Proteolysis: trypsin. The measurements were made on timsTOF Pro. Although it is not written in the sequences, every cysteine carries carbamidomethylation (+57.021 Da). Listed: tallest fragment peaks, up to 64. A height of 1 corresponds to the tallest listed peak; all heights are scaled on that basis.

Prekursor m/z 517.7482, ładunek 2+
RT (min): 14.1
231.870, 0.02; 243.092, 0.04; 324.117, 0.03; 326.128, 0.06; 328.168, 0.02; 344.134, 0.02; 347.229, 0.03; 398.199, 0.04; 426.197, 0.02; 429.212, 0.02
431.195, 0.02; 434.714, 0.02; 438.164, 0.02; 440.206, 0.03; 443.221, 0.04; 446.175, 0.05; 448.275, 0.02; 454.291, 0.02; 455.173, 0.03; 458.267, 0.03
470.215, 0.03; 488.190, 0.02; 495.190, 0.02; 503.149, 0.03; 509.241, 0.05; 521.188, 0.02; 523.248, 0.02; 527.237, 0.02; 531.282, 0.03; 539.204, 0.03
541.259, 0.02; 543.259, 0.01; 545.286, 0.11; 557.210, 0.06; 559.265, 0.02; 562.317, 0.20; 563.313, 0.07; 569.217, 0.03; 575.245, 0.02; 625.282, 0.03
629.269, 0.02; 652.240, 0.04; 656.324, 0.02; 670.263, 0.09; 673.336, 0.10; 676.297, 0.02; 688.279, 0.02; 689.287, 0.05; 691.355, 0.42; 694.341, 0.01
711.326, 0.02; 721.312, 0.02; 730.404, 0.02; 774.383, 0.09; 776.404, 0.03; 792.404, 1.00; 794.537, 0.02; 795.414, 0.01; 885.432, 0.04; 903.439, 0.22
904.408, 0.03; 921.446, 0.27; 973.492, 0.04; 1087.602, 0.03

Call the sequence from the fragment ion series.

In neutral form, the 2+ precursor at m/z 517.7482 has a mass of 1033.482 Da.

y-ion ladder, read starting at the C-terminus, from H2O plus a proton (19.018):
y(n) 347.229: +328.211 = an open gap
y(n) 448.275: +101.046 = T
y(n) 562.317: +114.042 = N
y(n) 691.355: +129.038 = E
y(n) 792.404: +101.049 = T
y(n) 921.446: +129.042 = E
Last y ion to MH+: 113.04 = A with the terminal +42.01

Putting the steps together: [Acetyl]-AETENT<328.211>. This is not a full sequence.

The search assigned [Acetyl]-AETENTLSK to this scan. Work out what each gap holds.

328.211 = LSK (calculated 328.211)
Peptide mass: 1033.493 Da (calculated).

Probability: 0.99
Ions assigned:
ion	m/z
y_3	347.229
y_4	448.275
b_4-H2O	455.173
precursor-NH3 2+	509.241
y_5-NH3	545.286
y_5	562.317
b_5-H2O	569.217
b_6-H2O	670.263
b_6	688.279
y_6	691.355
y_7	792.404
y_8-H2O	903.439
y_8-NH3	904.408
y_8	921.446